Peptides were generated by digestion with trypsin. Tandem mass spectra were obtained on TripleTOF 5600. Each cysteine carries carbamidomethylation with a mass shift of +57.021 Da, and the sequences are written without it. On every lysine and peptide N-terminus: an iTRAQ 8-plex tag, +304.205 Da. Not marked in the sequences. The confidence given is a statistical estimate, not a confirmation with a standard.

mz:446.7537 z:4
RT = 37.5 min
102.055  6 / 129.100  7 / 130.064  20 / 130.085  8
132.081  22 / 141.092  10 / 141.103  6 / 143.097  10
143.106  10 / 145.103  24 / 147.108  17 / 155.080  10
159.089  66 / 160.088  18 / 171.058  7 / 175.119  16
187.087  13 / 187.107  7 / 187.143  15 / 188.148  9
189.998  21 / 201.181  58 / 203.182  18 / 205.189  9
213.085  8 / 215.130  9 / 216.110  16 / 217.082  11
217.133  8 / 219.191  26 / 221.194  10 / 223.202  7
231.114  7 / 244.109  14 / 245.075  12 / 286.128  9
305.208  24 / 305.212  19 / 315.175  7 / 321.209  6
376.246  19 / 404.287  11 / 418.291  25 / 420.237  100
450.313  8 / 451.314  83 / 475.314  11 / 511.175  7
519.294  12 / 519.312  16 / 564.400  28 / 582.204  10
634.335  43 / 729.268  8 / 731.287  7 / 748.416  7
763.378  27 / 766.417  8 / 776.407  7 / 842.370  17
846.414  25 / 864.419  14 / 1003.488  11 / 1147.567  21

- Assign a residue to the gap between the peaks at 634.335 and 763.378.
  The interval measures 129.043 and matches glutamate (E), residue mass 129.043.

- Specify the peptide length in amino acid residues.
  Number of residues: 10.

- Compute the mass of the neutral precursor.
  1782.986 Da, the result of (m/z minus 1.00728) times 4.

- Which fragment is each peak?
  102.055 E immonium, 159.089 W immonium, 305.212 intact tag, 420.237 b1, 451.314 y1, 519.312 b2, 564.400 y2, 634.335 b3, 763.378 b4, 846.414 b5-H2O, 864.419 b5

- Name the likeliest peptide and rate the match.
  DVDETIGWIK [99%]

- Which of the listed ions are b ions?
  b1, b2, b3, b4 and b5.